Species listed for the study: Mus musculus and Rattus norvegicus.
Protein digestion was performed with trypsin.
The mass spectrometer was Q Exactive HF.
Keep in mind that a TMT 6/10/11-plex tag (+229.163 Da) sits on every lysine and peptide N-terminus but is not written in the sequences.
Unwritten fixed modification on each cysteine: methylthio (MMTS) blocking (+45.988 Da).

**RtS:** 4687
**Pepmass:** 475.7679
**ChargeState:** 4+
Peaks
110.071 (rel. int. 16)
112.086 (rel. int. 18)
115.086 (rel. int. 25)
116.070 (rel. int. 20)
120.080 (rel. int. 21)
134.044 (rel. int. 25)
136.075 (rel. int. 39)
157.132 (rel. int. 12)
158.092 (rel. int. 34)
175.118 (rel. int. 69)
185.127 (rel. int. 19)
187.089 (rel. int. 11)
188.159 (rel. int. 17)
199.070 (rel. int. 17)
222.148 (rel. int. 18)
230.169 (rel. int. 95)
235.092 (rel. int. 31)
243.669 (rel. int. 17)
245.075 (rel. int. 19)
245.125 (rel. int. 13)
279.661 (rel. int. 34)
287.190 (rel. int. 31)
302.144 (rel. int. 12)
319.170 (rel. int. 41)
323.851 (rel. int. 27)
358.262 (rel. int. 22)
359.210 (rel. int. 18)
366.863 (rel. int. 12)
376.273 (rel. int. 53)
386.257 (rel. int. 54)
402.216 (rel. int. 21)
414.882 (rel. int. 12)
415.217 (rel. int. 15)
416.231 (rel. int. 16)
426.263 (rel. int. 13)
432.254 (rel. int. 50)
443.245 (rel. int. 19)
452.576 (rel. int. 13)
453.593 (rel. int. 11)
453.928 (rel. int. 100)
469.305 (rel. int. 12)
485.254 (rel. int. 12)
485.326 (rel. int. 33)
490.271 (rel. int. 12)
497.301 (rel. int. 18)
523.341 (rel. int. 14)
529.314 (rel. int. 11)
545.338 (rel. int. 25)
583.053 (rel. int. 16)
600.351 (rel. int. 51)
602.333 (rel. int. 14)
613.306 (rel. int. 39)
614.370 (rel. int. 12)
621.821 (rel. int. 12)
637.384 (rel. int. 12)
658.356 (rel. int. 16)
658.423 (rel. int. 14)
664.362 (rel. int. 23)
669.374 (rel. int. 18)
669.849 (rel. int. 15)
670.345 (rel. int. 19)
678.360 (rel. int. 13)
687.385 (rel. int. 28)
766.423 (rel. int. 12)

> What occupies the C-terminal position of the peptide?
The residue is arginine (R).

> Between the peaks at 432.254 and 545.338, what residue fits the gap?
Measured gap 113.084 versus residue mass 113.084: a match to leucine or isoleucine (L/I).

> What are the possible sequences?
GRAPSRDEGSLLLGSR (almost certain, 99%)

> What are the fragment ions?
112.086: Imm-R-NH3, 158.092: y1-NH3, 175.118: y1, 222.148: b2(2+), 230.169: cleaved tag, 245.125: y2-NH3, 287.190: b1, 302.144: y3-NH3, 319.170: y3, 323.851: b7(3+), 366.863: b8(3+), 414.882: b10(3+), 415.217: b10(3+)+i, 426.263: b2-NH3, 432.254: y4, 452.576: b11(3+), 490.271: b12(3+), 497.301: b3-NH3, 545.338: y5, 613.306: b10-NH3(2+), 621.821: b10(2+), 658.423: y6, 669.849: b11-NH3(2+), 670.345: b11-NH3(2+)+i, 678.360: b11(2+)